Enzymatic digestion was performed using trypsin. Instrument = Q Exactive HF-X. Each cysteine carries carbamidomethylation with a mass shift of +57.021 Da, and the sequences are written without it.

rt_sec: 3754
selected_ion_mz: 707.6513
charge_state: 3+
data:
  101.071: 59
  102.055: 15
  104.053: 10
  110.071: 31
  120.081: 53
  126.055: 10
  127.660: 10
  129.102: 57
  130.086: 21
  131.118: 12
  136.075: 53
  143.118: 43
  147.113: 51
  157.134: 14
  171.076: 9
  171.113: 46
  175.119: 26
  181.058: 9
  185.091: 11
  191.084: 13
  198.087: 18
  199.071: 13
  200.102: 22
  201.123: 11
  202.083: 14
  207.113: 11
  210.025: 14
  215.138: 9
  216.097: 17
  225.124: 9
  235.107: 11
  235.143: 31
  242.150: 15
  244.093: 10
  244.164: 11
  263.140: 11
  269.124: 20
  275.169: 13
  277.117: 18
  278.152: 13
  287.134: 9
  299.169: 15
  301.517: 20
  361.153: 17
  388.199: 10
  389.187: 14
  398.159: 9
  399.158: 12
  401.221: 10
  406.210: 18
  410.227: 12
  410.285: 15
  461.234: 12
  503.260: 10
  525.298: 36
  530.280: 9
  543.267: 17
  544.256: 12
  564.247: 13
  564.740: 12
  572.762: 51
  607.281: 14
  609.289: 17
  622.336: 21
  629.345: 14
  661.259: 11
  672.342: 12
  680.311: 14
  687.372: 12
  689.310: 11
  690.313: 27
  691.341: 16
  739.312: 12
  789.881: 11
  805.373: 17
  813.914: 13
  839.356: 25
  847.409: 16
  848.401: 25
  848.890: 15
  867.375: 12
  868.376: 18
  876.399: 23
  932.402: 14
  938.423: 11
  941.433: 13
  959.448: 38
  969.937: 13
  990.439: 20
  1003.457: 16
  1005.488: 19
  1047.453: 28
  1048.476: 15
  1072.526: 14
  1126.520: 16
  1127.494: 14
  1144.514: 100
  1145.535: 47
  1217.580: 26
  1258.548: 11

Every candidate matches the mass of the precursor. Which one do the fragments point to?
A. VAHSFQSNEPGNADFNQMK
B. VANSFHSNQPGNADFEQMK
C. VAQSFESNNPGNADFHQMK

Pick C, VAQSFESNNPGNADFHQMK. The b and y ions that match come to 4 for A, 5 for B and 14 for C.

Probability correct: 0.99
Peaks accounted for: 101.07 Q immonium, 102.06 E immonium, 104.05 M immonium, 110.07 H immonium, 120.08 F immonium, 129.10 y1-H2O, 130.09 y1-NH3, 143.12 a2, 147.11 y1, 171.11 b2, 269.12 internal NPG, 278.15 y2, 287.13 internal AQS, 299.17 b3, 388.20 y3-H2O, 389.19 y3-NH3, 406.21 y3, 543.27 y4, 564.25 y10-NH3²⁺, 572.76 y10²⁺, 805.37 y6, 868.38 y15²⁺, 876.40 y7, 990.44 y8, 1047.45 y9, 1126.52 y10-H2O, 1127.49 y10-NH3, 1144.51 y10, 1258.55 y11